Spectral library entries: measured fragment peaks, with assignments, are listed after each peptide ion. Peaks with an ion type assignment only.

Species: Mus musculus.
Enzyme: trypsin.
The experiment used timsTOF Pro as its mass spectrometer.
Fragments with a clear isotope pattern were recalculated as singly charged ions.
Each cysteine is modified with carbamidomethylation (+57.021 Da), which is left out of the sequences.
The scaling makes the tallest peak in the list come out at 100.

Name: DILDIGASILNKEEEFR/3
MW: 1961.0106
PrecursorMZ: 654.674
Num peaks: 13
342.196 6 b3
457.237 3 b4
589.310 4 y9++
668.351 3 y11++
709.321 3 y5
802.401 3 y14-NH3++
951.455 13 y7
1064.550 4 y8
1392.715 60 y12
1505.789 24 y13
1620.825 62 y14
1715.904 4 y15-H2O
1733.909 100 y15
Match probability: 0.99